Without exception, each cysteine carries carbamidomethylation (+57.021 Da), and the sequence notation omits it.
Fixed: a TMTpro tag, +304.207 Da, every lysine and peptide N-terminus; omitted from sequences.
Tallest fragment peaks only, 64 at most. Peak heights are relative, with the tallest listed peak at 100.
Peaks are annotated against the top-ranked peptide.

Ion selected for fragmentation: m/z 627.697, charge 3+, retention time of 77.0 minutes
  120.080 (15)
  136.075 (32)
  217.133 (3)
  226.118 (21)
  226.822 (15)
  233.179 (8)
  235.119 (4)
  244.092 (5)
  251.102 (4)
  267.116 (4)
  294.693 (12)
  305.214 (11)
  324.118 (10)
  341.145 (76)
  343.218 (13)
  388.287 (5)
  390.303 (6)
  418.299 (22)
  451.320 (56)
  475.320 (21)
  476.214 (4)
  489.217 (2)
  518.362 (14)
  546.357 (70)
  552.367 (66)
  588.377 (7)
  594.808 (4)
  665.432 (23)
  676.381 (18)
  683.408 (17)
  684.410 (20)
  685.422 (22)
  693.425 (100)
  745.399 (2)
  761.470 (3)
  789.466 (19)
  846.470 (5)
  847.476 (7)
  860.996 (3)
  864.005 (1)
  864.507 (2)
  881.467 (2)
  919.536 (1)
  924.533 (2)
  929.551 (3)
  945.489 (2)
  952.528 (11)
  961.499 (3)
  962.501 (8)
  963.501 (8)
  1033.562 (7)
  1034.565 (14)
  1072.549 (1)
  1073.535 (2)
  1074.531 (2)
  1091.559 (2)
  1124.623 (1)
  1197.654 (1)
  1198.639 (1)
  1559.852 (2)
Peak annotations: {"y1+": 451.32, "y2+": 588.38, "y2++": 294.69, "y3++": 343.22, "y5+": 929.55, "b1+": 418.30, "b3+": 676.38, "b4+": 789.47, "b5+": 952.53, "a1+": 390.30, "a4+": 761.47, "a5+": 924.53, "imm F": 120.08, "imm Y": 136.08, "whole tag": 305.21}
Assignment: IEQ[Deamidated]LYPFPHK
Est. probability: 98%
Share of listed intensity explained: 28%
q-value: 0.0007

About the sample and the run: The digestion used trypsin. For these measurements the instrument was Orbitrap Fusion Lumos.